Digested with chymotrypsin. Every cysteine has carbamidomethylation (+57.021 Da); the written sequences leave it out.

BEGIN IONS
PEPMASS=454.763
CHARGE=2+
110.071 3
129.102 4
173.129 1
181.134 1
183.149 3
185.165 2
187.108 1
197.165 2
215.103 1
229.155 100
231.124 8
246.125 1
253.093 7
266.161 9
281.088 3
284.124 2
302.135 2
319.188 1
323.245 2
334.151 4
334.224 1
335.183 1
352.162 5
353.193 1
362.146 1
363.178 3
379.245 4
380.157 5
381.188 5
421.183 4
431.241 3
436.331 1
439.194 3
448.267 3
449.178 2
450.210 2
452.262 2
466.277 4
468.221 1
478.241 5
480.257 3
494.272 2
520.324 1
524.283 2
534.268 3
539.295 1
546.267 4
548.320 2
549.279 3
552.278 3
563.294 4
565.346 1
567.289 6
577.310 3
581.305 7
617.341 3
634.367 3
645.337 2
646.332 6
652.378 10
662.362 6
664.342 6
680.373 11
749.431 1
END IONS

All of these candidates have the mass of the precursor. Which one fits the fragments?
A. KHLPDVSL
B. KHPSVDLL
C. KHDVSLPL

C
Matched b and y ions by option: 2 for A, 2 for B and 6 for C.

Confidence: confident, 99%
Labelled peaks: [(229.155, "y2"), (680.373, "b6"), (652.378, "a6"), (266.161, "b2"), (253.093, "internal-HD"), (567.289, "b5"), (662.362, "b6-H2O"), (352.162, "internal-HDV"), (381.188, "b3"), (480.257, "b4"), (110.071, "imm(H)"), (549.279, "b5-H2O"), (363.178, "b3-H2O"), (439.194, "internal-HDVS"), (452.262, "a4"), (284.124, "internal-DVS-H2O"), (302.135, "internal-DVS"), (353.193, "a3"), (215.103, "internal-DV"), (539.295, "a5"), (187.108, "internal-VS")]